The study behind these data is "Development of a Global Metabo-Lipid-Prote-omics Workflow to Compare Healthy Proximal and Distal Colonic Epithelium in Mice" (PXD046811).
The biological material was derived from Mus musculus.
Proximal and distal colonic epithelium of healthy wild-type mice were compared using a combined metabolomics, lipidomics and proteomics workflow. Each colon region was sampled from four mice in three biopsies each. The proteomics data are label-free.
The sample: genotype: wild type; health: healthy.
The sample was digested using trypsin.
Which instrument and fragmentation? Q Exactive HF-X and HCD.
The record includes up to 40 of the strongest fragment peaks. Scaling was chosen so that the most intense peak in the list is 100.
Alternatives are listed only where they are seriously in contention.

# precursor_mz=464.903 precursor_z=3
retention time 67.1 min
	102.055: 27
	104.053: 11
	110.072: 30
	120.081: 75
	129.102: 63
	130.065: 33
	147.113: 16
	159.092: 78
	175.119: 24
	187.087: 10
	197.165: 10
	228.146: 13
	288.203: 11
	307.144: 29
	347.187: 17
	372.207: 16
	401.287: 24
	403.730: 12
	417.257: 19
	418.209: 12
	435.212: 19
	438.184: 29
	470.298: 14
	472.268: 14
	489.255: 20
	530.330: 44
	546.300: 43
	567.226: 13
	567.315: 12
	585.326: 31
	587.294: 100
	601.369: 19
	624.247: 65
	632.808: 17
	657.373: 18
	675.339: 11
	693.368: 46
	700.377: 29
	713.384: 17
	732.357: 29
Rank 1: KFFTHGWAGWR
Confidence: 0.99
Mods: none; Taxon: Mus musculus; Neutral mass: 1391.687 Da; Residues whose order the peaks leave open: F2-T4, A8-W10
Peak assignments: y1 = 175.119; y4 = 489.255; y5 = 675.339; y6 = 732.357; y7^2+ = 435.212; y10^2+ = 632.808; H immonium = 110.072; F immonium = 120.081; W immonium = 159.092
Likely co-fragmented peptide: RAPFDLFENRK, 3+, precursor 464.92. Ions: y1 = 147.113; b2 = 228.146; y3 = 417.257; b4 = 472.268; y4 = 546.300; b5 = 587.294; y5 = 693.368; b6 = 700.377